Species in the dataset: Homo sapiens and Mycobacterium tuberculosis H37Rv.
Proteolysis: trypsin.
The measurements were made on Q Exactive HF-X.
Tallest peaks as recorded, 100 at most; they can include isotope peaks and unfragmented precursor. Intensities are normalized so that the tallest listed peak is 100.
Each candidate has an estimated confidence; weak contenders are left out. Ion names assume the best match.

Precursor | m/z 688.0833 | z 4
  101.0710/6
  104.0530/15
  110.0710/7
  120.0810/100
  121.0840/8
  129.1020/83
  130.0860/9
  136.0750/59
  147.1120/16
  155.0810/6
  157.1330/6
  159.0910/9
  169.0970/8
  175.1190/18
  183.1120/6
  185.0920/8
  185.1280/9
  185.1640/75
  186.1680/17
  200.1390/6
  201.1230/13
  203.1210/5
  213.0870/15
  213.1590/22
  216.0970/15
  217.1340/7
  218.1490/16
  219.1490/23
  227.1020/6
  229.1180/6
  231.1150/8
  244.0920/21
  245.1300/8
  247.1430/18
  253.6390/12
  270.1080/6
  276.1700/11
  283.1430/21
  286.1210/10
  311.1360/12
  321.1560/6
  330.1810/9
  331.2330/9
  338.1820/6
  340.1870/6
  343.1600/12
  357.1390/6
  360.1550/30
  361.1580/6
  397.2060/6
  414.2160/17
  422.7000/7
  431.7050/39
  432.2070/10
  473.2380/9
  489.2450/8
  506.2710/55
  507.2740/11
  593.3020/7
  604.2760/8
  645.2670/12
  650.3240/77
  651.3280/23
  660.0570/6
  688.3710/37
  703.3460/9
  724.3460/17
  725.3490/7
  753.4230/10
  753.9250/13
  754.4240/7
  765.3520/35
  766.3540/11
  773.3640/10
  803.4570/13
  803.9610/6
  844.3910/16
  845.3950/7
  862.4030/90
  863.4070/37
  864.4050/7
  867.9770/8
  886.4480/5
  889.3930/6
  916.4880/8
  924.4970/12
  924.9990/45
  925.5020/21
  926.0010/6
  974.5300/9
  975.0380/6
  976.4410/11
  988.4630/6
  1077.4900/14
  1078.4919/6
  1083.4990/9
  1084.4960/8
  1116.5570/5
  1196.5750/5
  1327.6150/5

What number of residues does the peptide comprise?
The peptide is 24 residues long.

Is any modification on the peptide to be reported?
No modification to report.

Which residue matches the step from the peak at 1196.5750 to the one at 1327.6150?
A residue mass of 131.0405, that of methionine (M), matches the observed gap of 131.0400.

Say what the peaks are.
175.12: y1 | 338.18: y2 | 506.27: y4 | 253.64: y4^2 | 650.32: y6 | 765.35: y7 | 862.40: y8 | 431.71: y8^2 | 976.44: y9 | 1077.49: y10 | 311.14: b2 | 593.30: b5 | 724.35: b6 | 1083.50: b9 | 1196.58: b10 | 1327.62: b11 | 321.16: y2-NH3 | 489.25: y4-NH3 | 245.13: y4-NH3^2 | 844.39: y8-H2O | 422.70: y8-H2O^2 | 703.35: y13-NH3^2 | 283.14: a2 | 155.08: internal PG | 169.10: internal PA | 183.11: internal VT-H2O | 185.09: internal SP | 201.12: internal VT | 203.12: internal MV-CO | 213.09: internal PD | 216.10: internal TN | 219.15: internal VF-CO | 229.12: internal DL | 231.12: internal MV | 247.14: internal VF | 270.11: internal PDG | 276.17: internal FK | 286.12: internal PGM | 357.14: internal PDGS | 360.16: internal PFD | 414.22: internal KPGM | 473.24: internal PFDL | 604.28: internal PFDLM | 645.27: internal PGMPFD | 104.05: immonium M | 120.08: immonium F | 136.08: immonium Y | 121.08: immonium F+i | 361.16: internal PFD+i | 432.21: y8^2+i | 507.27: y4+i | 651.33: y6+i | 725.35: b6+i | 766.35: y7+i | 845.40: y8-H2O+i | 863.41: y8+i | 864.41: y8+2i | 1078.49: y10+i | 1084.50: b9+i

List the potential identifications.
YFKPGMPFDLMVFVTNPDGSPAYR (prob. 0.99)

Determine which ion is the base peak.
m/z 120.0810 is immonium F: the immonium ion of phenylalanine.

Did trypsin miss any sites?
Missed cleavages: none.

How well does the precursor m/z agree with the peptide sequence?
Against the calculated m/z of 688.0843, the error is -1.4 ppm.